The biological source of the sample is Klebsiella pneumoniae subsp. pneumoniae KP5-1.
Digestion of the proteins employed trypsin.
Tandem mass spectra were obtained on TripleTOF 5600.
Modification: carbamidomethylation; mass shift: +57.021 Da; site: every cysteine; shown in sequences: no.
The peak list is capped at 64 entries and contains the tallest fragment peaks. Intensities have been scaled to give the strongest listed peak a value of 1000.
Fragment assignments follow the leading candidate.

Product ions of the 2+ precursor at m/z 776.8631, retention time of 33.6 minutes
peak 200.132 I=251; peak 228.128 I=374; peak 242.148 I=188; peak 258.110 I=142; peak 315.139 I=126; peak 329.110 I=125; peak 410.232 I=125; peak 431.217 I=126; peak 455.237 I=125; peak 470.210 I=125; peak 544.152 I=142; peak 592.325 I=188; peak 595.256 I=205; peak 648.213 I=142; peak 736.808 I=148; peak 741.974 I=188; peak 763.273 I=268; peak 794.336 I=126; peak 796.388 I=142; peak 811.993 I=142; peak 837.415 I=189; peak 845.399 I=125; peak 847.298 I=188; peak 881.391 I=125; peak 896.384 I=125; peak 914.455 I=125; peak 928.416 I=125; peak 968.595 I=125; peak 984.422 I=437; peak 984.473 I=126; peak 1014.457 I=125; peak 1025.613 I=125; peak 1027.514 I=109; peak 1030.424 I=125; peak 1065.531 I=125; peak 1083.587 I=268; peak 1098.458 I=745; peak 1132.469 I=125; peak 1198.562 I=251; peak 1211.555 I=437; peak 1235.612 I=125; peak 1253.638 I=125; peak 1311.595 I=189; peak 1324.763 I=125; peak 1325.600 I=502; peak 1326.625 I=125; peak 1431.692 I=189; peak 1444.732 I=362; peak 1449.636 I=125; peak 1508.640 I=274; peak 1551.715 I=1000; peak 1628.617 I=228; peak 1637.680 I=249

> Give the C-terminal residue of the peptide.
Lysine, K.

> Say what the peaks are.
a2 200.132, b2 228.128, y5 595.256, b7 845.399, y8 984.422, b9-H2O 1027.514, y9 1098.458, y10 1211.555, y11 1325.600

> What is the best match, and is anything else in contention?
1) NLNLNFELSDDMK (firm)

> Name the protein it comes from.
Amino acid transporter (LS45_04370, A0AAW3G708), residues 279 to 291 (not unique: other genes encoding it, 3).

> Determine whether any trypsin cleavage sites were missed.
There are none.